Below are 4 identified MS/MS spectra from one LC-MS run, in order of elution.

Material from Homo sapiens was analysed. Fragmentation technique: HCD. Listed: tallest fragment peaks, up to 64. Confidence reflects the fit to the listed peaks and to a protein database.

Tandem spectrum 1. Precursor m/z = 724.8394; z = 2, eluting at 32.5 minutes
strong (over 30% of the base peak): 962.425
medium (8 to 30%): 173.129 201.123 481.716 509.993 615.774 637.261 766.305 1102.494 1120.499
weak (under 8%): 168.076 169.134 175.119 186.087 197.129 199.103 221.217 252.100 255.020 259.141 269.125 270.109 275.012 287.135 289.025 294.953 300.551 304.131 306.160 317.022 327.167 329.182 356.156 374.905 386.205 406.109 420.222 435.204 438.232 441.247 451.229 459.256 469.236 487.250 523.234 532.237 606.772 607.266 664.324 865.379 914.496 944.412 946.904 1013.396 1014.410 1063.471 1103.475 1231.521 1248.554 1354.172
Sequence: SIQGTPVESDEMR, probability 99%
Bonds covered: 10 of 12 | Organism: Homo sapiens
Peak labels: y1 at 175.119 | y2 at 306.160 | y3 at 435.204 | y5 at 637.261 | y6 at 766.305 | y7 at 865.379 | y8 at 962.425 | y8^2+ at 481.716 | y9 at 1063.471 | y9^2+ at 532.237 | y10 at 1120.499 | y11 at 1248.554 | b2 at 201.123 | b3 at 329.182 | b4 at 386.205 | b5 at 487.250 | y8-H2O at 944.412 | y9-H2O^2+ at 523.234 | y10-H2O at 1102.494 | y10-NH3 at 1103.475 | y11-NH3 at 1231.521 | y11-H2O^2+ at 615.774 | b5-H2O at 469.236 | a2 at 173.129 | a5 at 459.256 | int. PV-CO at 169.134 | int. QG at 186.087 | int. PV at 197.129 | int. QGT-H2O at 269.125 | int. QGT at 287.135

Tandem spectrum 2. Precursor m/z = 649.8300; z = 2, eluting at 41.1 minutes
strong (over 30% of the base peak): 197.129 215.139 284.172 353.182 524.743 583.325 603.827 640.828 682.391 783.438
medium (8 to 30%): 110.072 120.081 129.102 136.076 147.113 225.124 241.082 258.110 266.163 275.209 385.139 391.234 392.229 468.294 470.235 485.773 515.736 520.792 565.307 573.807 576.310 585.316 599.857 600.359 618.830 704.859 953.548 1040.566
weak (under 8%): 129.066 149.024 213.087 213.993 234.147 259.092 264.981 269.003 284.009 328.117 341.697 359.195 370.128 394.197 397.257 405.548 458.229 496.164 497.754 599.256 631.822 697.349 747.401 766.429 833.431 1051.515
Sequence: EESGLTVDALHK, probability 90%
Bonds covered: 10 of 11 | Organism: Homo sapiens
Peak labels: y1 at 147.113 | y2 at 284.172 | y3 at 397.257 | y4 at 468.294 | y5 at 583.325 | y6 at 682.391 | y6^2+ at 341.697 | y7 at 783.438 | y7^2+ at 392.229 | y9 at 953.548 | y10 at 1040.566 | y10^2+ at 520.792 | y11^2+ at 585.316 | b2 at 259.092 | y1-H2O at 129.102 | y2-H2O at 266.163 | y5-H2O at 565.307 | y11-H2O^2+ at 576.310 | b2-H2O at 241.082 | b3-H2O at 328.117 | b4-H2O at 385.139 | parent-H2O^2+ at 640.828 | int. LT-H2O at 197.129 | int. LT at 215.139 | int. SGLT at 359.195 | imm H at 110.072

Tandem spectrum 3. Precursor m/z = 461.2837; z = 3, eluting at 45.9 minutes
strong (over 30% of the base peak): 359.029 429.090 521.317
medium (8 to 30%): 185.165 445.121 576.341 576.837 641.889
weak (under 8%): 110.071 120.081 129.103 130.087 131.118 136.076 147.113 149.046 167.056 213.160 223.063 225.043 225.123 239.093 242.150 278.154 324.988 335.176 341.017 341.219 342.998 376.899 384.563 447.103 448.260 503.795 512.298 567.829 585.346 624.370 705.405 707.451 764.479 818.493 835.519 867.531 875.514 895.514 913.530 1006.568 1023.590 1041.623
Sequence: VLQPQRVLLGMK, probability 99%
Bonds covered: 7 of 11 | Organism: Homo sapiens
Peak labels: y1 at 147.113 | y2 at 278.154 | y3 at 335.176 | y4 at 448.260 | y9 at 1041.623 | y9^2+ at 521.317 | y10^2+ at 585.346 | y11^2+ at 641.889 | b2 at 213.160 | b3 at 341.219 | y1-H2O at 129.103 | y1-NH3 at 130.087 | y10-NH3^2+ at 576.837 | b6-NH3 at 705.405 | a2 at 185.165

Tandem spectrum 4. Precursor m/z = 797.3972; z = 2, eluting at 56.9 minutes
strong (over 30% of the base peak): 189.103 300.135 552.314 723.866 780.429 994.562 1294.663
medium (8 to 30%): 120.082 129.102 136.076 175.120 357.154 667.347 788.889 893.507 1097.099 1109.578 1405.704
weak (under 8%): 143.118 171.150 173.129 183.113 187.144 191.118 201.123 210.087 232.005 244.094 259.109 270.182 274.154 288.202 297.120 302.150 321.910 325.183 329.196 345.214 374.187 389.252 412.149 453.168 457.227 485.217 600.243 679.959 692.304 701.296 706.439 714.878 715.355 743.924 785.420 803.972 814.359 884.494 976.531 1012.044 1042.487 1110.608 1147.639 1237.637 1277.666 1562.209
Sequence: [Acetyl]-QEGQDTIRAHPGSR, probability 90%
Bonds covered: 7 of 13 | Organism: Homo sapiens
Peak labels: y1 at 175.120 | y7 at 780.429 | y8 at 893.507 | y9 at 994.562 | y10 at 1109.578 | y11 at 1237.637 | y12 at 1294.663 | b7 at 814.359 | y3-NH3 at 302.150 | y9-H2O at 976.531 | y13-H2O at 1405.704 | parent-NH3^2+ at 788.889